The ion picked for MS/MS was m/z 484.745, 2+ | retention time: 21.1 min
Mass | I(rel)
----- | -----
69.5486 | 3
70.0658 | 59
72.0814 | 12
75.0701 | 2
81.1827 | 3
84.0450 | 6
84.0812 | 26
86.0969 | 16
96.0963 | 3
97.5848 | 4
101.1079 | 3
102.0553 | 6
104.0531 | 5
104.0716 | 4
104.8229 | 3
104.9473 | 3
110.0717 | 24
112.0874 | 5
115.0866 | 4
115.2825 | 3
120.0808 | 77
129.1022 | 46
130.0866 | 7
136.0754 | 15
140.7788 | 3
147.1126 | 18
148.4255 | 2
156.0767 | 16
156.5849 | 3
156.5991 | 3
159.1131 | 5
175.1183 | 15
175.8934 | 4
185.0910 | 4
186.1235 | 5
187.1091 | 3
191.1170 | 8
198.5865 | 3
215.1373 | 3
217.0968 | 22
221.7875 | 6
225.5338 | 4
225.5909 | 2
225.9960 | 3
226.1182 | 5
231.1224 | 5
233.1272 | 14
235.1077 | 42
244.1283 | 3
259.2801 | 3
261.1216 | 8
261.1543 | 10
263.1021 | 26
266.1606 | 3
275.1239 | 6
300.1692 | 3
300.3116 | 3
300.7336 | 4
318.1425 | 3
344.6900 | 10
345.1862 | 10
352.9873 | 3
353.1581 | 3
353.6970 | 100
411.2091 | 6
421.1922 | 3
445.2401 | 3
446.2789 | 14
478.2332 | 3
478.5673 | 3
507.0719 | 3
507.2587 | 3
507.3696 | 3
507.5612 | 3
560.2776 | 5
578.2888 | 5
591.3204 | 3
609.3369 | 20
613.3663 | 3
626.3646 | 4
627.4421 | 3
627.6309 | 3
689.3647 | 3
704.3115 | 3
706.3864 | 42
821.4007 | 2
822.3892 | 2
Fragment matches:
353.6970  y6^2
120.0808  imm. F
70.0658  imm. P
129.1022  y1-H2O
235.1077  a2
706.3864  y6
84.0812  imm. K-NH3
263.1021  b2
609.3369  y5
147.1126  y1
136.0754  imm. Y
233.1272  internal-PY-CO
446.2789  y4
345.1862  y6-NH3^2
261.1543  y2
261.1216  internal-PY
130.0866  y1-NH3
411.2091  y7^2
186.1235  internal-GK
560.2776  internal-PYGKN
689.3647  y6-NH3
101.1079  imm. K
318.1425  internal-PYG
244.1283  y2-NH3
821.4007  y7
822.3892  b7
Call: FDPYGKNK (confidence 0.99)
Modifications: none | Calculated mass: 967.4763 Da | Matched intensity: 64% | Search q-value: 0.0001 | Protein's organism: Homo sapiens | Residues whose order the peaks leave open: G5-K6

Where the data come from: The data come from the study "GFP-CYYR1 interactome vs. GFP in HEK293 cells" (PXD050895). Sample: Homo sapiens. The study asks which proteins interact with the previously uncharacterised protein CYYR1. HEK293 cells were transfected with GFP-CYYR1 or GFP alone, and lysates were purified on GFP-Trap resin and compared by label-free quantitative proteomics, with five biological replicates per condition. Experimental condition: strain: HEK293; material: cell lysate; extract: GFP-Trap affinity pull-down. The protease here was trypsin. Which instrument and fragmentation? Q Exactive HF-X and HCD.